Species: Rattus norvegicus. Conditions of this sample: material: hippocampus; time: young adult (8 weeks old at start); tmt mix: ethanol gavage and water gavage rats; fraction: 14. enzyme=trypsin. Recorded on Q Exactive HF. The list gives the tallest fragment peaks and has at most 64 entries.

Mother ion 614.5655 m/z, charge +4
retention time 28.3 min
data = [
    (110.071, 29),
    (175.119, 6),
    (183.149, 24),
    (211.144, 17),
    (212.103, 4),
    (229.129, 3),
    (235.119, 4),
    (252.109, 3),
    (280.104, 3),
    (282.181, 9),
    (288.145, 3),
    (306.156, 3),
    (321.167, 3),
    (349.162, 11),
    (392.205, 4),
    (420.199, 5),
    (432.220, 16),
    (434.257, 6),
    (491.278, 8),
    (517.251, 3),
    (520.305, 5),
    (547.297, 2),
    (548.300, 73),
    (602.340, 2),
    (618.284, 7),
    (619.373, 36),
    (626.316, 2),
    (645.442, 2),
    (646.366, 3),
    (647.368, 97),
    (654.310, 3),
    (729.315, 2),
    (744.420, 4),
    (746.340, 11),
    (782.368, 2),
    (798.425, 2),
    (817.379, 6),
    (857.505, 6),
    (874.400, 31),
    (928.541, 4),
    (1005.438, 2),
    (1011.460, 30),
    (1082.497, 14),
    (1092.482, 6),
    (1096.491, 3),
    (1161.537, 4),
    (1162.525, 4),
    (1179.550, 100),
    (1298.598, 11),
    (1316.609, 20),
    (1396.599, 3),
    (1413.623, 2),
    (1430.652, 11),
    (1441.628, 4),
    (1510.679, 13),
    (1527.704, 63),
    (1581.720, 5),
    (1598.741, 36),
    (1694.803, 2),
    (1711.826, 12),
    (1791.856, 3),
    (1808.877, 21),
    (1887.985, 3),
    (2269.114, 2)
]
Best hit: (tmtpro)-EGGVPLAPNHPAHGAQADQER
Est. probability: 0.99
Calculated monoisotopic mass: 2454.2325 Da
Bonds covered: 18 of 20
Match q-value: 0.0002
Taxon: Rattus norvegicus
Order not shown by the fragments: A17-D18, Q19-E20
Explained peaks:
- immonium H, 110.07
- y1, 175.12
- internal-PL-28, 183.15
- internal-PL, 211.14
- internal-PN, 212.10
- internal-HP, 235.12
- internal-NH, 252.11
- internal-PLA, 282.18
- internal-HPA, 306.16
- internal-PNH, 349.16
- internal-APNH, 420.20
- y3, 432.22
- b1, 434.26
- b2, 491.28
- internal-PNHPA, 517.25
- a3, 520.31
- b3, 548.30
- y5, 618.28
- a4, 619.37
- b4, 647.37
- internal-PNHPAH, 654.31
- y6-17, 729.32
- b5, 744.42
- y6, 746.34
- y7, 817.38
- b6, 857.51
- y8, 874.40
- b7, 928.54
- y9, 1011.46
- y10, 1082.50
- y11-18, 1161.54
- y11-17, 1162.53
- y11, 1179.55
- y12-18, 1298.60
- y12, 1316.61
- y13-17, 1413.62
- y13, 1430.65
- y14-17, 1510.68
- y14, 1527.70
- y15-17, 1581.72
- y15, 1598.74
- y16-17, 1694.80
- y16, 1711.83
- y17-17, 1791.86
- y17, 1808.88